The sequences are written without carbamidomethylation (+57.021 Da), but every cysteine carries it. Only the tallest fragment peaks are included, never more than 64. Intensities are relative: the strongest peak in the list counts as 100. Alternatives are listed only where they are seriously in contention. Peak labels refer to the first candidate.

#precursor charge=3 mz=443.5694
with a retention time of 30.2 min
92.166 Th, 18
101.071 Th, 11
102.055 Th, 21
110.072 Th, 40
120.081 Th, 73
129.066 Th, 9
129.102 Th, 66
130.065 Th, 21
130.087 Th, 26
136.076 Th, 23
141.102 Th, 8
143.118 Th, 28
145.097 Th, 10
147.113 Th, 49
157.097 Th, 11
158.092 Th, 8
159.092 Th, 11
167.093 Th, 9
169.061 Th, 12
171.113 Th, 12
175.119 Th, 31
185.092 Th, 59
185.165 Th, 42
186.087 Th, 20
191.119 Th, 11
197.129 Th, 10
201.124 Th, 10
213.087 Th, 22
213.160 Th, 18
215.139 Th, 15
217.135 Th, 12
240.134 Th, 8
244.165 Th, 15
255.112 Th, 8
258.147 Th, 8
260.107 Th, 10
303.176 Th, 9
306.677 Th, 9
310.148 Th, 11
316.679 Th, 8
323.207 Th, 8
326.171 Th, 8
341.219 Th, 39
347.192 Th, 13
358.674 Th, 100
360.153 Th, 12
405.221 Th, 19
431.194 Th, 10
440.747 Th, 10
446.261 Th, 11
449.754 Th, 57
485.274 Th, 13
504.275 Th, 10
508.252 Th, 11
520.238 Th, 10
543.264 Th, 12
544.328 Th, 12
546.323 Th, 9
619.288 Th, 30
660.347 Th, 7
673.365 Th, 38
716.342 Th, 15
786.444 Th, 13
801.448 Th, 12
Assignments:
ion	m/z
y1	147.11
y2	244.17
y3	341.22
y3^2	171.11
y8	801.45
y9^2	449.75
y10^2	485.27
y12^3	405.22
b2	213.09
b3	360.15
b4	431.19
b11^2	543.26
y1-H2O	129.10
y1-NH3	130.09
y3-H2O	323.21
y9-H2O^2	440.75
a2	185.09
Imm-F	120.08
Ranking:
  DPFAPSSSAKPPK, very high
Mods: none; Molecular formula: C60H93N15O19; Precursor error: +6.9 ppm; Bonds covered: 8 of 12; Protein: Epidermal growth factor receptor substrate 15-like 1 (Eps15l1, Q60902); Residues: 837-849; Organism: Mus musculus; Order taken from the database: S6-K10

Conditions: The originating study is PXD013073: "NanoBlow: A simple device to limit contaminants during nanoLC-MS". Sample organism: Mus musculus. Experimental condition: material: brain tryptic digest; dose: 100 ng peptide injected. Enzyme used for proteolysis: trypsin. Instrument: Q Exactive, HCD.